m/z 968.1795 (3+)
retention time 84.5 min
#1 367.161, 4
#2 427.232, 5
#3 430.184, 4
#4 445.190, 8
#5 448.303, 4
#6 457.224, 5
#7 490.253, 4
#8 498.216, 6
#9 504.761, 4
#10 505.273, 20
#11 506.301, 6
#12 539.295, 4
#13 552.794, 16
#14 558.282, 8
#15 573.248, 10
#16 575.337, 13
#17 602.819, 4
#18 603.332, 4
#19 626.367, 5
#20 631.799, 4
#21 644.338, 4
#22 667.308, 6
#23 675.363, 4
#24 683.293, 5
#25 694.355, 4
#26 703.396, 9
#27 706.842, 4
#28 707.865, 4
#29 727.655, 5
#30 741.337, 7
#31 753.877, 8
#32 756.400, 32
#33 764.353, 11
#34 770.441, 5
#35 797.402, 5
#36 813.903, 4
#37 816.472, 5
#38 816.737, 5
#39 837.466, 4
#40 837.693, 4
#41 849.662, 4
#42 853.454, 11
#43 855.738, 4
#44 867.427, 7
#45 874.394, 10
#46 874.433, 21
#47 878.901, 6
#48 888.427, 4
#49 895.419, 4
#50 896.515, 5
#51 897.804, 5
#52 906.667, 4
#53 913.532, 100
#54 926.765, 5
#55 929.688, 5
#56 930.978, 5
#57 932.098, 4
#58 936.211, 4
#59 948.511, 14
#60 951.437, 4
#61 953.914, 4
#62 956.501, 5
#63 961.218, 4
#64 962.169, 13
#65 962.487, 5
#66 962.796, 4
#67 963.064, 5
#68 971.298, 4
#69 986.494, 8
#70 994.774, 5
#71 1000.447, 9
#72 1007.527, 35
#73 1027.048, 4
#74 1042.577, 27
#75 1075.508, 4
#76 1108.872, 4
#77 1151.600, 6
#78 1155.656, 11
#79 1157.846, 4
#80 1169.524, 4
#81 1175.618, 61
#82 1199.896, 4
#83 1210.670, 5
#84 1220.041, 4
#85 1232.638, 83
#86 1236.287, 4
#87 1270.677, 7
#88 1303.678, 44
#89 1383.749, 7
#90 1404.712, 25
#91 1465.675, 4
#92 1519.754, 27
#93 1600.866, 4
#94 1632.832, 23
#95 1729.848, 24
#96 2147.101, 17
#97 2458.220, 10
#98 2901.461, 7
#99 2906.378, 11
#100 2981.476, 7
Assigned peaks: 445.190 is int TDLD; 457.224 is int DLDL; 505.273 is b6; 575.337 is y5; 703.396 is y6; 756.400 is b9; 816.472 is y7; 853.454 is b10; 896.515 is y8-NH3; 913.532 is y8; 948.511 is y18²⁺; 962.169 is prec-H2O³⁺; 962.487 is prec-NH3³⁺; 1007.527 is b12; 1042.577 is y9; 1155.656 is y10; 1175.618 is b14; 1232.638 is b15; 1270.677 is y11; 1303.678 is b16; 1383.749 is y12; 1404.712 is b17; 1519.754 is b18; 1632.832 is b19; 1729.848 is b20-H2O; 2147.101 is y21
Top hit: PVGPPGPPGPPGPAGATDLDLEPLQESLVK
Probability correct: 50%
Competing matches: VPGPPGPPGPPGPAGATDLDLEPLQESLVK, probability 25%
The order of two neighbouring residues is in doubt.

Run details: The enzyme used for digestion was trypsin. The measurements were made on timsTOF Pro.